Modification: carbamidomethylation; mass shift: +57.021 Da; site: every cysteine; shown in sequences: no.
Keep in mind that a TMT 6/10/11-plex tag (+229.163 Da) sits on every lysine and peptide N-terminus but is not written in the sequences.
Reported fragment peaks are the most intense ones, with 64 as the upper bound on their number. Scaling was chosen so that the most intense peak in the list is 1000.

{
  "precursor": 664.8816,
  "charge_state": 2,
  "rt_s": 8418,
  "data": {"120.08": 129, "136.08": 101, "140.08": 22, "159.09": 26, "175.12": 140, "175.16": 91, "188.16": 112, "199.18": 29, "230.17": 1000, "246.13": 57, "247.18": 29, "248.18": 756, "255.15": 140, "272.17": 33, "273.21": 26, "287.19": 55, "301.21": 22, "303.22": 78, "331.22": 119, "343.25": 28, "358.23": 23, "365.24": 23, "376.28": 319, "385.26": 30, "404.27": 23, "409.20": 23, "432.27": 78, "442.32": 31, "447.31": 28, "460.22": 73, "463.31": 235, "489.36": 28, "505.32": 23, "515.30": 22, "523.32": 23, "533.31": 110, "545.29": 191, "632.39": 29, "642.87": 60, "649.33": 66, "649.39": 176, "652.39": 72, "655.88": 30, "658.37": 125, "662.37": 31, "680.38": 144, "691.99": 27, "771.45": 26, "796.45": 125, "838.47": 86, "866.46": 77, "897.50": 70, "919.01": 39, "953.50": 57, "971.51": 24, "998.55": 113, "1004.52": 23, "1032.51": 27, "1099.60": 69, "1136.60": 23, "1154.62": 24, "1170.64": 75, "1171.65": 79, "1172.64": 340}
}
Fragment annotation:
376.28	y1
463.31	y2
649.39	y3
796.45	y4
897.50	y5
998.55	y6
331.22	b1
432.27	b2
533.31	b3
680.38	b4
866.46	b5
953.50	b6
515.30	b3-H2O
662.37	b4-H2O
303.22	a1
404.27	a2
505.32	a3
652.39	a4
838.47	a5
655.88	precursor-H2O(2+)
120.08	F immonium
159.09	W immonium
230.17	cleaved tag
Best candidate: TTTFWSK [99%]
Elemental formula: C57[13C]8H99N11[15N]2O16
Calculated mass: 1327.7542 Da
Error: -4.2 ppm
Explained intensity: 50%
Backbone bonds with an ion: 6 of 6
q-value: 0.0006
Protein's organism: Homo sapiens
Order not fixed by the main ion series: none

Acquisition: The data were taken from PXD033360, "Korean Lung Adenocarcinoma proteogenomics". Sample species: Homo sapiens. Enzyme: trypsin. Instrument: Q Exactive (fragmentation by HCD).